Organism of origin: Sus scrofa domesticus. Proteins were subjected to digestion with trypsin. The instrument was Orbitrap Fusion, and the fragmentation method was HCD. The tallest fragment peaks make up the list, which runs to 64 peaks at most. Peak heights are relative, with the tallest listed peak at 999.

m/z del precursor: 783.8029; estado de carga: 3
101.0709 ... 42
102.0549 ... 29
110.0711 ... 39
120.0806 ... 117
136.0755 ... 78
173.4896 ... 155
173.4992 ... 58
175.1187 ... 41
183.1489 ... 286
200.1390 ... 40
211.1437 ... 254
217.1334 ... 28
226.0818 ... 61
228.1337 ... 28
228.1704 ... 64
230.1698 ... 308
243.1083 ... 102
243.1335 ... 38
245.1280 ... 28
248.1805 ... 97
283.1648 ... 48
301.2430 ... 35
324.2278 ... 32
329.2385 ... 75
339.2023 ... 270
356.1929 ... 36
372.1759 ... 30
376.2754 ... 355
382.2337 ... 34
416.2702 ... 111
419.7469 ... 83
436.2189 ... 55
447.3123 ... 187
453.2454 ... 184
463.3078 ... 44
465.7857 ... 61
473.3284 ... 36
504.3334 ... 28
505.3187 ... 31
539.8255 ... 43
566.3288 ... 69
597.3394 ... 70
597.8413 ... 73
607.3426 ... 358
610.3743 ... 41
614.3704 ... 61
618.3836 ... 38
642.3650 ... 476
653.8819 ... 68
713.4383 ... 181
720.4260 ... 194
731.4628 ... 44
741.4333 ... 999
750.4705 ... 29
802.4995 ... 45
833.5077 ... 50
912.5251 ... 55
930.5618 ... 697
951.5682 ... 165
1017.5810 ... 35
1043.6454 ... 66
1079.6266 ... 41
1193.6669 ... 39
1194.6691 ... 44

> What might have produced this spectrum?
[+229.1629]-VSPEVPLQNLLPLIC[+57.0215]AK[+229.1629]
Confidence: 99%

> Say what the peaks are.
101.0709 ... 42 immonium Q
102.0549 ... 29 immonium E
110.0711 ... 39 unassigned
120.0806 ... 117 unassigned
136.0755 ... 78 unassigned
173.4896 ... 155 unassigned
173.4992 ... 58 unassigned
175.1187 ... 41 unassigned
183.1489 ... 286 int(PL-28)
200.1390 ... 40 int(NL-28)
211.1437 ... 254 int(PL)
217.1334 ... 28 unassigned
226.0818 ... 61 unassigned
228.1337 ... 28 int(NL)
228.1704 ... 64 unassigned
230.1698 ... 308 whole tag
243.1083 ... 102 int(QN)
243.1335 ... 38 unassigned
245.1280 ... 28 unassigned
248.1805 ... 97 unassigned
283.1648 ... 48 unassigned
301.2430 ... 35 a(1)
324.2278 ... 32 int(LLP)
329.2385 ... 75 b(1)
339.2023 ... 270 int(PLQ)
356.1929 ... 36 int(LQN)
372.1759 ... 30 unassigned
376.2754 ... 355 y(1)
382.2337 ... 34 unassigned
416.2702 ... 111 b(2)
419.7469 ... 83 unassigned
436.2189 ... 55 unassigned
447.3123 ... 187 y(2)
453.2454 ... 184 int(PLQN)
463.3078 ... 44 unassigned
465.7857 ... 61 y(6)^2+
473.3284 ... 36 unassigned
504.3334 ... 28 unassigned
505.3187 ... 31 unassigned
539.8255 ... 43 unassigned
566.3288 ... 69 int(PLQNL)
597.3394 ... 70 unassigned
597.8413 ... 73 unassigned
607.3426 ... 358 y(3)
610.3743 ... 41 unassigned
614.3704 ... 61 a(4)
618.3836 ... 38 unassigned
642.3650 ... 476 b(4)
653.8819 ... 68 unassigned
713.4383 ... 181 a(5)
720.4260 ... 194 y(4)
731.4628 ... 44 unassigned
741.4333 ... 999 b(5)
750.4705 ... 29 unassigned
802.4995 ... 45 unassigned
833.5077 ... 50 y(5)
912.5251 ... 55 unassigned
930.5618 ... 697 y(6)
951.5682 ... 165 b(7)
1017.5810 ... 35 unassigned
1043.6454 ... 66 y(7)
1079.6266 ... 41 b(8)
1193.6669 ... 39 b(9)
1194.6691 ... 44 b(9) M+1

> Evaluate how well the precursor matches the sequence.
Computed m/z 783.8042, giving -1.6 ppm error.